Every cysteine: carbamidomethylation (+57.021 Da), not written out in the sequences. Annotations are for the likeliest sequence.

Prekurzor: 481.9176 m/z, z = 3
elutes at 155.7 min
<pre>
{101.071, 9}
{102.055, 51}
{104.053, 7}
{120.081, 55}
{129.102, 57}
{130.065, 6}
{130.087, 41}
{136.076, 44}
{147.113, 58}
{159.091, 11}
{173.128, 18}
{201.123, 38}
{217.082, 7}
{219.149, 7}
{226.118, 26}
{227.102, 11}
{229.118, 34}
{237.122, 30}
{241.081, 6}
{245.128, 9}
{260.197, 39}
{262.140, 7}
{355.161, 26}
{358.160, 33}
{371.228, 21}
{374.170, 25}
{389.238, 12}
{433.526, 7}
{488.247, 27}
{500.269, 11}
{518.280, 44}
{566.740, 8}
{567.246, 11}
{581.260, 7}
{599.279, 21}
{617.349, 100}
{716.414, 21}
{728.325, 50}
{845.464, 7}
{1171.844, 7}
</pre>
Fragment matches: y1 at 147.113; y2 at 260.197; y3 at 389.238; y4 at 518.280; y5 at 617.349; y6 at 716.414; y7 at 845.464; b2 at 245.128; b3 at 374.170; b5 at 599.279; b6 at 728.325; y1-H2O at 129.102; y1-NH3 at 130.087; y3-H2O at 371.228; y4-H2O at 500.269; internal EV-CO at 201.123; internal PQ at 226.118; internal PE at 227.102; internal EV at 229.118; internal EPQ at 355.161; internal VEE at 358.160; internal PEPQE at 581.260; imm(Q) at 101.071; imm(E) at 102.055; imm(F) at 120.081
Sequence: FPEPQEVVEELK, 0.99
Calculated mass: 1442.7293 Da | Precursor mass error: +1.1 ppm | Protein: Selenoprotein H (SELENOH, Q8IZQ5) | Organism: Homo sapiens | Measured neutral mass: 1442.731 Da

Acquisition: The sample under study is from Homo sapiens. Conditions of this sample: material: colorectal tissue, microdissected cells (FFPE); clinical group: adenoma. The digest was prepared with trypsin. Fragmentation was carried out by HCD.